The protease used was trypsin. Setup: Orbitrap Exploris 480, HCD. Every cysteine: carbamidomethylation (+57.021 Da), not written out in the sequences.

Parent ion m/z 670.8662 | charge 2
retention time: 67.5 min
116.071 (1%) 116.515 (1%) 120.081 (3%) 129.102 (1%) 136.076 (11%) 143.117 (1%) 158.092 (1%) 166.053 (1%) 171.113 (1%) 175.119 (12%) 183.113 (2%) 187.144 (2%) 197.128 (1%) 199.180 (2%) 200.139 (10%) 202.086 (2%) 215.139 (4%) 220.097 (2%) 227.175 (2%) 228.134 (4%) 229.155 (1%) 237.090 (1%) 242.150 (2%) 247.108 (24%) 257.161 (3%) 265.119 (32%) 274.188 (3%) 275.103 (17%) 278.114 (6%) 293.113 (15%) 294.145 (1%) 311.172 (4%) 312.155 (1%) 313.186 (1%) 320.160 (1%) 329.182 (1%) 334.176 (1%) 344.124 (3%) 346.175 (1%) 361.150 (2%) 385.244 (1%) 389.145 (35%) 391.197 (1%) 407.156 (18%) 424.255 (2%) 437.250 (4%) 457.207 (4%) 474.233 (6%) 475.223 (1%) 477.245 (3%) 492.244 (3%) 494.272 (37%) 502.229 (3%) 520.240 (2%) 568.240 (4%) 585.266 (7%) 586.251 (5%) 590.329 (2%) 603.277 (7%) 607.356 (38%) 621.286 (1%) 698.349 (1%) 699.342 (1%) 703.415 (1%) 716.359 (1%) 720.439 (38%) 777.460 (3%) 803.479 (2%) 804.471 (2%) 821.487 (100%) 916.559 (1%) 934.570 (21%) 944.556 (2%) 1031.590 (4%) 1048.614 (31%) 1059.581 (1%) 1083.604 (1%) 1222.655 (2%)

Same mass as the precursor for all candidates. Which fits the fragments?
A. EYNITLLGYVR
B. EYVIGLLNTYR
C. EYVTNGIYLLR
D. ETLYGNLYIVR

Candidate A. Looking at matched b and y ions, we get 13 for A, 3 for B, 3 for C and 3 for D.

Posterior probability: 99%
Peak identities: 136.076 is imm. Y | 143.117 is internal LG-CO | 158.092 is y1-NH3 | 171.113 is internal LG | 175.119 is y1 | 187.144 is internal IT-CO | 197.128 is internal IT-H2O | 199.180 is internal LL-CO | 200.139 is internal NI-CO | 215.139 is internal IT | 227.175 is internal LL | 228.134 is internal NI | 257.161 is y2-NH3 | 265.119 is a2 | 274.188 is y2 | 275.103 is b2-H2O | 278.114 is internal YN | 293.113 is b2 | 311.172 is internal NIT-H2O | 320.160 is internal GYV | 329.182 is internal NIT | 334.176 is internal LGY | 385.244 is internal TLLG | 389.145 is b3-H2O | 391.197 is internal YNI | 407.156 is b3 | 437.250 is y3 | 477.245 is y4-NH3 | 492.244 is a4 | 494.272 is y4 | 502.229 is b4-H2O | 520.240 is b4 | 590.329 is y5-NH3 | 603.277 is b5-H2O | 607.356 is y5 | 621.286 is b5 | 703.415 is y6-NH3 | 716.359 is b6-H2O | 720.439 is y6 | 803.479 is y7-H2O | 821.487 is y7 | 916.559 is y8-H2O | 934.570 is y8 | 1031.590 is y9-NH3 | 1048.614 is y9